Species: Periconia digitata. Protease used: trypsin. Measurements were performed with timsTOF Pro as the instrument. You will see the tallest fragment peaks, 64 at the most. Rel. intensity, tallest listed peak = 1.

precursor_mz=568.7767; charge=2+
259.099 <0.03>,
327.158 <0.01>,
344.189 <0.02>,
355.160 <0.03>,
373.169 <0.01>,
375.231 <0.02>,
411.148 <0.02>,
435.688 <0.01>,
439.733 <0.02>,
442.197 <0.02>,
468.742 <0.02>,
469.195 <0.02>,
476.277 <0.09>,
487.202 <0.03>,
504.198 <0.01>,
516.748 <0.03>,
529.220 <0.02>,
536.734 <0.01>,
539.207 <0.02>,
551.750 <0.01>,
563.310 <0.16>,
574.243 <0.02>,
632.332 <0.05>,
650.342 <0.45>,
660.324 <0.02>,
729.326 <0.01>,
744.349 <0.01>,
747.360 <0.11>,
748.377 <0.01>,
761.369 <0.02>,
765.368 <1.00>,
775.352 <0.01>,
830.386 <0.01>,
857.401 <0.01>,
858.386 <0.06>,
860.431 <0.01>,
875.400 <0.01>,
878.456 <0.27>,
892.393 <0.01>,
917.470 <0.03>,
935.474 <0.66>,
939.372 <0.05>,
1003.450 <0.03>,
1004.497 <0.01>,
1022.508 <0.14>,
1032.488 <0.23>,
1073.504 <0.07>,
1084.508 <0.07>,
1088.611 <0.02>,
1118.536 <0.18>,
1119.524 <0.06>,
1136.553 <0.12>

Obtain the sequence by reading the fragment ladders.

With a charge of 2+, the precursor at m/z 568.7767 amounts to 1135.539 Da as a neutral molecule.

Take water plus a proton (19.018) as the start and read the y series from the C-terminus:
y? 375.231: +356.213 = an unassigned stretch
y? 476.277: +101.046 = T
y? 563.310: +87.033 = S
y? 650.342: +87.032 = S
y? 765.368: +115.026 = D
y? 878.456: +113.088 = L/I
y? 935.474: +57.018 = G
y? 1022.508: +87.034 = S
Mass difference, last y ion to MH+: 114.04 = N

b ions in order from the N-terminus, measured from a proton (1.007):
b? 259.099: +258.092 = a gap consistent with E + E
b? 487.202: +228.103 = a gap, perhaps D + L/I, or E + V, or M + P, or N + N
b? 574.243: +87.041 = S
b? 875.400: +301.157 = an unassigned stretch
From the final b ion to the full peptide (MH+, water subtracted): 243.14 = a gap, perhaps D + K, or R + S

Joining the ladders at b 875.400 and y 375.231: 113.08 = L/I

Reading, N- to C-terminus: NSGLDSSTL<gap 243.14> (unresolved stretches are given as masses). Read L as L or I.

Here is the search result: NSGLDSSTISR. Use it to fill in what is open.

- SR: calculated 243.133, observed 243.14
The whole peptide comes to 1135.547 Da, against 1135.539 measured.

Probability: 99%
Fragment assignments:
375.231	y3
476.277	y4
563.310	y5
650.342	y6
765.368	y7
878.456	y8
439.733	y8++
935.474	y9
1022.508	y10
259.099	b3
487.202	b5
574.243	b6
875.400	b9
632.332	y6-H2O
747.360	y7-H2O
860.431	y8-H2O
917.470	y9-H2O
1004.497	y10-H2O
355.160	b4-NH3
469.195	b5-H2O
857.401	b9-H2O
858.386	b9-NH3
1136.553	prec
373.169	internal SGLD